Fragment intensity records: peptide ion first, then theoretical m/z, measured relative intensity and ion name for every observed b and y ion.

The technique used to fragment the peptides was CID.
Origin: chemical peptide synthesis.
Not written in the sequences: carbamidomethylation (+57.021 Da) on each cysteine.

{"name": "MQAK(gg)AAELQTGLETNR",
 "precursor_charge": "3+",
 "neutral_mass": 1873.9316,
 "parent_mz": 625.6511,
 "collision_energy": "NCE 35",
 "m_z": [260.106, 289.162, 316.672, 331.143, 390.210, 395.706, 422.703, 459.736, 479.245, 516.278, 519.252, 543.274, 573.281, 580.799, 593.798, 616.318, 632.336, 644.318, 651.836, 678.851, 689.358, 715.356, 743.372, 772.905, 790.405, 793.896, 808.424, 844.398, 850.917, 872.453, 918.464, 957.482, 1031.548, 1085.541],
 "I": [190, 60, 10, 120, 230, 120, 40, 110, 260, 160, 480, 400, 100, 90, 470, 80, 180, 100, 70, 190, 889, 140, 160, 210, 789, 70, 999, 240, 40, 90, 190, 160, 30, 80],
 "label": ["b2", "y2", "y5^2", "b3", "y3", "y7^2", "b7^2", "y8^2", "b8^2", "y9^2", "y4", "b9^2", "b4", "y10^2", "b10^2", "y11^2", "y5", "b5", "y12^2", "b12^2", "y6", "b6", "b13^2", "y13^2", "y7", "b14^2", "y14^2", "b7", "b15^2", "y15^2", "y8", "b8", "y9", "b9"]}

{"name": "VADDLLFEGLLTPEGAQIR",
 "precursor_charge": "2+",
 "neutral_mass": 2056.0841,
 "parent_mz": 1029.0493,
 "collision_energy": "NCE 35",
 "m_z": [416.262, 487.299, 544.320, 627.335, 673.363, 770.416, 772.428, 774.403, 871.463, 886.483, 903.446, 943.997, 960.467, 984.547, 1073.551, 1097.631, 1154.653, 1186.635, 1283.695, 1287.683, 1430.764, 1543.848, 1641.837, 1882.980],
 "I": [20, 10, 50, 20, 20, 999, 20, 30, 679, 10, 80, 10, 50, 250, 180, 60, 170, 320, 80, 220, 80, 20, 10, 10],
 "label": ["y3", "y4", "y5", "b6", "y6", "y7", "y14^2", "b7", "y8", "y16^2", "b8", "y17^2", "b9", "y9", "b10", "y10", "y11", "b11", "y12", "b12", "y13", "y14", "b16", "b18"]}

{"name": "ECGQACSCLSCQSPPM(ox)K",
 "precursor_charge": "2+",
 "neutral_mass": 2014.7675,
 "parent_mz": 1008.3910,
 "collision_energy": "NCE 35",
 "m_z": [391.201, 475.707, 488.254, 546.198, 575.286, 655.781, 703.344, 706.228, 771.314, 793.260, 835.344, 863.375, 950.407, 953.291, 1063.491, 1066.375, 1153.407, 1223.522, 1310.554, 1313.438, 1441.496, 1470.584, 1528.528, 1541.621, 1625.581, 1726.702, 1869.669],
 "I": [92, 26, 999, 39, 302, 26, 197, 39, 26, 39, 53, 381, 762, 66, 315, 184, 39, 408, 421, 66, 184, 473, 552, 263, 26, 53, 26],
 "label": ["y3", "y8^2", "y4", "b5", "y5", "y11^2", "y6", "b6", "y13^2", "b7", "y14^2", "y7", "y8", "b8", "y9", "b9", "b10", "y10", "y11", "b11", "b12", "y12", "b13", "y13", "b14", "y15", "b16"]}

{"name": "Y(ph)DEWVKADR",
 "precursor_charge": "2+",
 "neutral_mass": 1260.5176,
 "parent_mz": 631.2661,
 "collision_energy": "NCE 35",
 "m_z": [245.143, 290.146, 294.677, 359.064, 361.183, 387.716, 452.238, 488.106, 489.278, 509.751, 544.210, 588.346, 674.186, 773.254, 774.426, 901.349, 903.468, 972.386, 1087.413],
 "I": [20, 110, 20, 180, 380, 100, 559, 130, 999, 130, 20, 589, 260, 290, 430, 10, 70, 50, 350],
 "label": ["y4^2", "y2", "y5^2", "b2", "y3", "y6^2", "y7^2", "b3", "y4", "y8^2", "b8^2", "y5", "b4", "b5", "y6", "b6", "y7", "b7", "b8"]}

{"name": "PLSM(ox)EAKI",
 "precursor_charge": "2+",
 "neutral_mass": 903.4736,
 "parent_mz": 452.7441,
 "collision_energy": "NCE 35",
 "m_z": [132.102, 211.144, 260.197, 298.176, 331.234, 387.197, 404.218, 445.212, 574.254, 607.312, 645.291, 694.344, 773.386, 807.428],
 "I": [105, 158, 53, 35, 140, 543, 18, 35, 140, 18, 245, 438, 999, 70],
 "label": ["y1", "b2", "y2", "b3", "y3", "b7^2", "y7^2", "b4", "b5", "y5", "b6", "y6", "b7", "y7"]}

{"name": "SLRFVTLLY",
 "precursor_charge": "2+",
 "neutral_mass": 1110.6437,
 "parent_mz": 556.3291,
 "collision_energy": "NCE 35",
 "m_z": [182.081, 201.123, 295.165, 357.224, 408.249, 409.250, 465.792, 509.297, 603.361, 704.409, 817.493, 911.535, 930.577],
 "I": [100, 10, 120, 30, 30, 90, 999, 60, 90, 60, 270, 50, 380],
 "label": ["y1", "b2", "y2", "b3", "y3", "b7^2", "b8^2", "y4", "b5", "b6", "b7", "y7", "b8"]}

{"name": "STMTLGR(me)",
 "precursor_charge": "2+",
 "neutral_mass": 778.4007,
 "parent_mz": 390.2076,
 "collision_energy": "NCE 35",
 "m_z": [189.135, 246.156, 320.127, 346.692, 359.240, 421.175, 460.288, 534.259, 591.328],
 "I": [440, 260, 50, 30, 260, 110, 490, 110, 999],
 "label": ["y1", "y2", "b3", "y6^2", "y3", "b4", "y4", "b5", "y5"]}

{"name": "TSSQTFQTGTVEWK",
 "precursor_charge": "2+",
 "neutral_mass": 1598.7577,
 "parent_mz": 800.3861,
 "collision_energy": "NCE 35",
 "m_z": [333.192, 404.178, 462.235, 505.225, 561.303, 598.801, 652.294, 662.351, 706.346, 719.372, 749.862, 780.352, 820.420, 881.400, 938.421, 948.479, 1039.469, 1095.547, 1138.537, 1196.595, 1267.580, 1324.653, 1411.685, 1453.659],
 "I": [472, 83, 541, 166, 319, 83, 194, 305, 555, 819, 28, 194, 999, 153, 42, 902, 83, 916, 236, 666, 278, 83, 42, 153],
 "label": ["y2", "b4", "y3", "b5", "y4", "y10^2", "b6", "y5", "y12^2", "y6", "y13^2", "b7", "y7", "b8", "b9", "y8", "b10", "y9", "b11", "y10", "b12", "y11", "y12", "b13"]}